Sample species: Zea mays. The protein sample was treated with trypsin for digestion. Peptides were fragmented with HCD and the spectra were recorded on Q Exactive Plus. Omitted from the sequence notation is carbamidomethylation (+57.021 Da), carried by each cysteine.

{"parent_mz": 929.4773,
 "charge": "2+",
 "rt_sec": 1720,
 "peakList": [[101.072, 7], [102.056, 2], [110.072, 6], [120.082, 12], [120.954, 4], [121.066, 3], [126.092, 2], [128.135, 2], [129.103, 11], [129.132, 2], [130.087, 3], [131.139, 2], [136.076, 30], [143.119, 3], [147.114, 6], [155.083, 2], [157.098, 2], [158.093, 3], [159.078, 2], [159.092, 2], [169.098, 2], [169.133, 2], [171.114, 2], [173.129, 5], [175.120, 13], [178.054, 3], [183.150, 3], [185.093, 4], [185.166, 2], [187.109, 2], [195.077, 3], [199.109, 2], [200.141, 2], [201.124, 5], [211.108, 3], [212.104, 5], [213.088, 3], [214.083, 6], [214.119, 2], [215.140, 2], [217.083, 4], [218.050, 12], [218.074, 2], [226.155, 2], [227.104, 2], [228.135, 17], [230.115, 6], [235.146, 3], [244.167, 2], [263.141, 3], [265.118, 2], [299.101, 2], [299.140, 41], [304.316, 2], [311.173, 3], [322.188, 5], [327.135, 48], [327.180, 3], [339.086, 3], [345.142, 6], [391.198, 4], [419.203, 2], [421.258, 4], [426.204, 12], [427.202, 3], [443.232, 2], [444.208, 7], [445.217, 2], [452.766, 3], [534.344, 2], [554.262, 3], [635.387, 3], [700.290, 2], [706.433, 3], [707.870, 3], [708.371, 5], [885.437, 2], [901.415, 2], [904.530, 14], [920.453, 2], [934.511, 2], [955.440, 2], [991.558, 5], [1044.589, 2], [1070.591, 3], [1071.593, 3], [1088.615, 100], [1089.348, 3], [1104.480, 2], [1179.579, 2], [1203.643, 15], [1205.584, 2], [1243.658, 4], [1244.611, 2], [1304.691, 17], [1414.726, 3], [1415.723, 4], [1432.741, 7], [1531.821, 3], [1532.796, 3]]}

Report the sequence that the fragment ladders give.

The precursor's neutral mass is 1856.940 Da, given m/z 929.4773 and charge 2+.

y ions read from the C-terminal end; the starting point is water plus a proton (19.018):
y1 175.120: +156.102 = R
y2 322.188: +147.068 = F
y3 421.258: +99.070 = V
y4 534.344: +113.086 = L/I
y5 635.387: +101.043 = T
y6 706.433: +71.046 = A
y8 904.530: +198.097 = a gap that fits P + T (order open)
y9 991.558: +87.028 = S
y10 1088.615: +97.057 = P
y11 1203.643: +115.028 = D
y12 1304.691: +101.048 = T
y13 1432.741: +128.050 = Q
y14 1531.821: +99.080 = V
Whole peptide (MH+) minus the last y ion: 326.13 = perhaps Y + Y

The b ions, taken from the N-terminus, build up from a proton (1.007):
b2 327.135: +326.128 = perhaps Y + Y
b3 426.204: +99.069 = V
b4 554.262: +128.058 = Q

From these steps alone: [gap 326.128]VQTDPS[gap 198.097]ATLVFR. Mass does not tell L from I, so L stands for either.

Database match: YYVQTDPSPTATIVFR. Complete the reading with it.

326.128 Da is YY, whose residues add up to 326.127.
198.097 Da is PT, whose residues add up to 198.100.
Total: 1856.931 Da calculated, 1856.940 Da from the precursor.

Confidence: almost certain, 99%
Assignments:
101.07 imm(Q)
120.08 imm(F)
136.08 imm(Y)
157.10 int. PS-CO
158.09 y1-NH3
171.11 int. PT-CO
175.12 y1
185.09 int. PS
199.11 int. PT
200.14 int. VQ-CO
212.10 int. QT-H2O
213.09 int. DP
215.14 int. TI
217.08 int. TD
228.14 int. VQ
230.12 int. QT
235.15 int. YV-CO
263.14 int. YV
299.14 a2
322.19 y2
327.14 b2
345.14 int. QTD
391.20 int. YVQ
421.26 y3
426.20 b3
427.20 b3 13C
444.21 int. VQTD
445.22 int. VQTD 13C
452.77 y8²⁺
534.34 y4
554.26 b4
635.39 y5
706.43 y6
707.87 y13-H2O²⁺
708.37 y13-NH3²⁺
904.53 y8
991.56 y9
1070.59 y10-H2O
1071.59 y10-NH3
1088.62 y10
1203.64 y11
1304.69 y12
1414.73 y13-H2O
1415.72 y13-NH3
1432.74 y13
1531.82 y14